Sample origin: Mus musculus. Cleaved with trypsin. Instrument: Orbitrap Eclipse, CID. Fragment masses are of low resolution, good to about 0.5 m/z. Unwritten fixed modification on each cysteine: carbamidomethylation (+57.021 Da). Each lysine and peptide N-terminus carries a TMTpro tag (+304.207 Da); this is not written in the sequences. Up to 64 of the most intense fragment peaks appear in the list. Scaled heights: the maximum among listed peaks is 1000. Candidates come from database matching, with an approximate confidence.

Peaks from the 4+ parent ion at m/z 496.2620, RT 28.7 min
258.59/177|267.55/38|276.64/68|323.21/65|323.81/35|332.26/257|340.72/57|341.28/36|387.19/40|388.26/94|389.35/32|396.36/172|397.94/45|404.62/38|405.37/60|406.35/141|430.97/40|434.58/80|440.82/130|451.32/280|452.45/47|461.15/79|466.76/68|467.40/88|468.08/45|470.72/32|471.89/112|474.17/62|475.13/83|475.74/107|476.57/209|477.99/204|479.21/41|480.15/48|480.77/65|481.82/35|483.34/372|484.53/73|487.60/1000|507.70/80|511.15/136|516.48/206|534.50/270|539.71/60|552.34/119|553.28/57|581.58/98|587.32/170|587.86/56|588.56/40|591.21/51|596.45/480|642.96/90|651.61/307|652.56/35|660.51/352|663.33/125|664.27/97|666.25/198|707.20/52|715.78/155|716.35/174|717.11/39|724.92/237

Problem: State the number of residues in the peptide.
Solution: Number of residues: 11.

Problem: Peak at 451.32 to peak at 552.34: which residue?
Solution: Peak-to-peak difference 101.02; matches threonine (T), residue mass 101.05.

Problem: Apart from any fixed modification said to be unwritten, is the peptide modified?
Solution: The answer is no.

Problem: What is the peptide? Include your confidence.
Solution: TQEQCVHNETK
Match probability: 99%

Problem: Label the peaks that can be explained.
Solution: [(451.32, "y1"), (552.34, "y2"), (466.76, "y5 2+"), (516.48, "y6 2+"), (596.45, "y7 2+"), (660.51, "y8 2+"), (724.92, "y9 2+"), (406.35, "b1"), (663.33, "b3"), (476.57, "b5 2+"), (651.61, "b8 2+"), (715.78, "b9 2+ or y9-H2O 2+"), (452.45, "y1 isotope"), (553.28, "y2 isotope")]

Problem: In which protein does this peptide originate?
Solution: Dynamin-like GTPase OPA1, mitochondrial (Opa1, P58281), residues 782 to 792 (shared; other genes: 1).

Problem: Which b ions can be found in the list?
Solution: b1, b3, b5 and b8.

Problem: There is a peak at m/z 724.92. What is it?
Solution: Ion y9 2+ is the peak at m/z 724.92: the last 9 residues (EQCVHNETK), charge 2+.